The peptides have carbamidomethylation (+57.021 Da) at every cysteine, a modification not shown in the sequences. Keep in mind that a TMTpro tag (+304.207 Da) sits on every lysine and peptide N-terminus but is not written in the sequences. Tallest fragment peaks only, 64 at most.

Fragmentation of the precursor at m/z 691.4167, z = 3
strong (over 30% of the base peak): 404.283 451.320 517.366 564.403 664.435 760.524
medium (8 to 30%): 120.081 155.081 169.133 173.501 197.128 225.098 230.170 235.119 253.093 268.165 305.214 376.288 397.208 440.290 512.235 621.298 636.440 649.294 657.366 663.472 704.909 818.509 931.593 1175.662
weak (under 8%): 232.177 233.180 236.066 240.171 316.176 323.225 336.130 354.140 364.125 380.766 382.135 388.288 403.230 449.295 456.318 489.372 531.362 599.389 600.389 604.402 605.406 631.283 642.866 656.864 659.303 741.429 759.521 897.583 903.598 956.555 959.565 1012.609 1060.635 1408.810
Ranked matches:
1. VLFPGIEDHPVLK (99%)
Modifications: only the fixed ones; Molecular formula: C86[13C]14H160N18[15N]4O24; Mass error: -2.1 ppm; Matched intensity: 85%; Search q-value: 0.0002; From protein: Plexin-A1 (Plxna1, A0A8I6AGW9); Location: 1430-1442; Measured neutral mass: 2071.228 Da; Residues whose order the peaks leave open: P4-G5
Peak identities: 120.081 [F immonium], 155.081 [int. PG], 169.133 [int. PV-CO], 197.128 [int. PV], 225.098 [int. DH-CO], 235.119 [int. HP], 253.093 [int. DH], 268.165 [int. PGI], 305.214 [intact tag], 364.125 [int. EDH-H2O], 376.288 [a1], 380.766 [y4++], 382.135 [int. EDH], 397.208 [int. PGIE], 404.283 [b1], 449.295 [y5++], 451.320 [y1], 489.372 [a2], 512.235 [int. PGIED], 517.366 [b2], 564.403 [y2], 636.440 [a3], 649.294 [int. PGIEDH], 656.864 [b9++], 663.472 [y3], 664.435 [b3], 704.909 [y10++], 760.524 [y4], 818.509 [b5], 897.583 [y5], 903.598 [a6], 931.593 [b6], 1012.609 [y6], 1060.635 [b7], 1175.662 [b8], 1408.810 [y10]

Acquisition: Species: Rattus norvegicus. Digestion of the proteins employed trypsin. Peptides were fragmented with HCD and the spectra were recorded on Orbitrap Fusion.